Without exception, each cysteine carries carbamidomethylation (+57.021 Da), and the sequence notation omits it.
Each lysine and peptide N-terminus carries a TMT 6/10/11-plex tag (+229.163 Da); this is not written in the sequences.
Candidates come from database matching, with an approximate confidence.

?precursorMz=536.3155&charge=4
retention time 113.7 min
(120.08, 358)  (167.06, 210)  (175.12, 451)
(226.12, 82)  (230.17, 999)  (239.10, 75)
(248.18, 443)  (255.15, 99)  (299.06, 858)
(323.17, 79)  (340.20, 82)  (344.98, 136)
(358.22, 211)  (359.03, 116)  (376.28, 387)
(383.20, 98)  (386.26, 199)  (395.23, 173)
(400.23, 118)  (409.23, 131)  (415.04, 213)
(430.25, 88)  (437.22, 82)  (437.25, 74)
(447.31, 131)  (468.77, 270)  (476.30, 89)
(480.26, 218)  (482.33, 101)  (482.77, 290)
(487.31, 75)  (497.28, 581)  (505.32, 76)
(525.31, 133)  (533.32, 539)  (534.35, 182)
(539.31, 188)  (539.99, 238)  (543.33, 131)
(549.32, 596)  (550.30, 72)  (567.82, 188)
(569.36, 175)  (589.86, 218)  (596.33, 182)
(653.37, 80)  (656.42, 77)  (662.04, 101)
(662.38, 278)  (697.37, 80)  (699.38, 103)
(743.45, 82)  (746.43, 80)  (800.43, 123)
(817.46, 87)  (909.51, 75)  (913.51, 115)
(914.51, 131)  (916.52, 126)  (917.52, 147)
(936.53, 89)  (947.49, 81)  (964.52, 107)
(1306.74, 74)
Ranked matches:
1. RLCGTFLGGPKPPQR | near certain, 99%
PTMs: only the fixed ones; Protein match: Cathepsin B (CTSB, P07858); Observed mass: 2141.233 Da; Residues the ladder does not order: R1-T5, P10-K11, P13-Q14
Peaks accounted for:
120.08  imm. F
175.12  y1
230.17  tag ion
323.17  int(PPQ)
383.20  y3-NH3
400.23  y3
409.23  b5++
476.30  y6++
480.26  y4-NH3
482.33  b2-NH3
482.77  b6++
497.28  y4
533.32  y8++
539.31  b7++
549.32  b11+++
567.82  b8++
569.36  int(GGPK)
589.86  y9++
596.33  b9++
699.38  b4-NH3
800.43  b5-NH3
817.46  b5
936.53  a6
947.49  b6-NH3
964.52  b6

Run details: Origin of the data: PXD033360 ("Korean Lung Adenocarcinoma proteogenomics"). The sample was taken from Homo sapiens. Conditions of this sample: material: lung tissue; clinical group: never-smoker lung adenocarcinoma without EGFR or ALK alteration; extract: tryptic peptides, high-pH reversed-phase fraction, global proteome; fraction: 22. The digestion used trypsin. Recorded with HCD fragmentation (instrument: Q Exactive).